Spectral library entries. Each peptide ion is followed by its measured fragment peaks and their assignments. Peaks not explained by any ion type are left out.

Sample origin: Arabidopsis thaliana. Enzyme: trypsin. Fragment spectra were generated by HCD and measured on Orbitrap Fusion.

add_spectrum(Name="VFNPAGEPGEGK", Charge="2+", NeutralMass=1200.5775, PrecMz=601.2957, mass_to_charge=np.array([87.055, 120.080, 129.102, 147.112, 204.135, 212.102, 219.149, 247.144, 262.119, 355.160, 361.186, 421.208, 487.252, 673.315, 744.352, 823.393, 841.407, 955.448]), h=np.array([4, 36, 10, 6, 13, 8, 59, 41, 20, 9, 15, 47, 78, 34, 18, 10, 100, 25]), assignment=["N immonium", "F immonium", "y1-H2O", "y1", "y2", "internal-NP", "a2", "b2", "internal-FN", "internal-PAGE", "b3", "y9^2+", "y5", "y7", "y8", "y9-H2O", "y9", "y10"])
Estimated confidence: firm

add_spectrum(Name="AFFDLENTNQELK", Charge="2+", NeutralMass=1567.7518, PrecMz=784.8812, mass_to_charge=np.array([101.071, 120.080, 129.102, 130.086, 147.112, 191.118, 201.124, 216.099, 219.113, 226.081, 229.118, 235.108, 243.110, 243.135, 244.092, 260.196, 263.103, 267.150, 295.145, 330.140, 357.178, 371.231, 372.150, 376.188, 389.242, 410.173, 481.212, 500.277, 517.300, 614.316, 631.344, 732.393, 829.415, 846.437, 957.475, 975.481, 1088.565, 1186.576, 1187.580, 1203.598, 1350.660]), h=np.array([2, 100, 7, 7, 16, 100, 13, 3, 60, 2, 9, 8, 5, 6, 3, 12, 21, 7, 3, 3, 3, 8, 5, 10, 8, 15, 11, 6, 6, 3, 13, 14, 11, 39, 8, 35, 19, 6, 7, 17, 7]), assignment=["Q immonium", "F immonium", "y1-H2O", "y1-NH3", "y1", "a2", "internal-DL-CO", "internal-NT", "b2", "internal-EN-H2O", "internal-DL", "internal-FD-CO", "internal-NQ", "internal-LE", "internal-EN", "y2", "internal-FD", "internal-FF-CO", "internal-FF", "internal-NTN", "internal-LEN", "y3-H2O", "internal-NQE", "internal-FDL", "y3", "internal-FFD", "b4", "y4-NH3", "y4", "y5-NH3", "y5", "y6", "y7-NH3", "y7", "y8-H2O", "y8", "y9", "y10-NH3", "y10-NH3 13C", "y10", "y11"])
Estimated confidence: firm

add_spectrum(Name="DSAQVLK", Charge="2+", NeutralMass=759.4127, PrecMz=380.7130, mass_to_charge=np.array([72.081, 84.044, 84.081, 86.096, 88.039, 101.071, 129.102, 130.086, 131.081, 141.066, 147.113, 159.076, 172.107, 175.071, 185.055, 185.164, 200.103, 200.139, 203.066, 213.160, 228.134, 242.186, 243.169, 256.092, 260.196, 269.125, 271.173, 274.104, 287.134, 299.171, 341.218, 359.264, 384.151, 386.200, 402.162, 412.253, 469.311, 470.295, 487.321, 501.234, 558.358, 645.388]), h=np.array([6, 7, 30, 19, 54, 20, 38, 46, 21, 6, 76, 10, 3, 100, 32, 10, 64, 13, 24, 4, 9, 8, 3, 25, 56, 5, 2, 3, 14, 40, 4, 32, 6, 5, 6, 3, 12, 33, 18, 2, 43, 7]), assignment=["V immonium", "Q-NH3 immonium", "K-NH3 immonium", "L/I immonium", "a1", "Q immonium", "y1-H2O", "y1-NH3", "internal-SA-CO", "internal-SA-H2O", "y1", "internal-SA", "internal-AQ-CO", "a2", "b2-H2O", "internal-VL-CO", "internal-AQ", "internal-QV-CO", "b2", "internal-VL", "internal-QV", "y2-H2O", "y2-NH3", "b3-H2O", "y2", "internal-SAQ-H2O", "y5-NH3^2+", "b3", "internal-SAQ", "internal-AQV", "internal-QVL", "y3", "b4-H2O", "internal-SAQV", "b4", "internal-AQVL", "y4-H2O", "y4-NH3", "y4", "b5", "y5", "y6"])
Estimated confidence: firm

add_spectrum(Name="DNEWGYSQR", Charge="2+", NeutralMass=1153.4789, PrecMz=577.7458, mass_to_charge=np.array([88.039, 101.071, 102.055, 112.087, 136.075, 158.092, 159.092, 175.119, 193.097, 202.082, 212.067, 213.050, 216.098, 221.091, 226.082, 230.077, 244.091, 286.151, 303.177, 331.124, 341.109, 342.093, 359.120, 373.184, 390.210, 553.272, 592.282, 593.271, 610.294, 779.349, 796.373, 925.414]), h=np.array([8, 1, 2, 1, 6, 2, 20, 13, 2, 10, 12, 18, 4, 2, 2, 61, 3, 4, 6, 6, 5, 21, 25, 8, 24, 16, 2, 5, 100, 3, 35, 6]), assignment=["a1", "Q immonium", "E immonium", "R-NH3 immonium", "Y immonium", "y1-NH3", "W immonium", "y1", "internal-GY-CO", "a2", "b2-H2O", "b2-NH3", "internal-SQ", "internal-GY", "internal-NE-H2O", "b2", "internal-NE", "y2-NH3", "y2", "a3", "b3-H2O", "b3-NH3", "b3", "y3-NH3", "y3", "y4", "y5-H2O", "y5-NH3", "y5", "y6-NH3", "y6", "y7"])
Estimated confidence: firm

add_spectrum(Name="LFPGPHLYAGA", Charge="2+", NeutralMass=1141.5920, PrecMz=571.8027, mass_to_charge=np.array([86.097, 90.056, 110.072, 120.082, 129.067, 136.078, 147.079, 155.083, 200.105, 218.118, 233.168, 261.164, 277.158, 381.182, 389.199, 441.735, 502.287, 665.352, 728.386, 785.404, 882.463, 1029.535]), h=np.array([56, 10, 4, 99, 9, 18, 34, 5, 6, 10, 100, 16, 4, 8, 25, 56, 49, 36, 12, 6, 81, 3]), assignment=["L/I immonium", "y1", "H immonium", "F immonium", "y2-H2O", "Y immonium", "y2", "internal-PG", "y3-H2O", "y3", "a2", "b2", "internal-LY", "y4", "internal-PGPH", "y9^2+", "internal-PGPHL", "internal-PGPHLY", "y7", "y8", "y9", "y10"])
Estimated confidence: firm

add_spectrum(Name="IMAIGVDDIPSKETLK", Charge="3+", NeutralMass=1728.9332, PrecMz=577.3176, mass_to_charge=np.array([104.053, 129.102, 130.086, 147.113, 217.137, 242.150, 245.132, 260.198, 272.125, 313.186, 316.169, 330.130, 341.220, 344.145, 361.246, 373.190, 385.208, 387.151, 401.738, 442.232, 458.277, 490.291, 543.274, 573.298, 573.804, 618.383, 622.837, 651.352, 656.360, 705.413, 707.895, 743.409, 784.454, 785.451, 802.466, 803.469, 915.547, 1030.571, 1145.599, 1284.688, 1301.691]), h=np.array([4, 24, 4, 11, 100, 21, 45, 5, 6, 10, 26, 8, 6, 3, 7, 4, 4, 23, 12, 6, 4, 6, 8, 4, 4, 4, 3, 13, 17, 6, 7, 8, 4, 6, 91, 91, 10, 6, 22, 3, 10]), assignment=["M immonium", "y1-H2O", "y1-NH3", "y1", "a2", "internal-AIG", "b2", "y2", "internal-GVD", "internal-PSK", "b3", "internal-VDD", "internal-AIGV", "internal-DDI", "y3", "internal-MAIG", "internal-IGVD", "internal-GVDD", "y7^2+", "internal-PSKE", "y8^2+", "y4", "internal-PSKET", "y10^2+", "y10^2+ 13C", "y5", "y11^2+", "y12^2+", "internal-PSKETL", "y6", "y13^2+", "y14^2+", "y7-H2O", "y7-NH3", "y7", "y7 13C", "y8", "y9", "y10", "y12-NH3", "y12"])
Estimated confidence: firm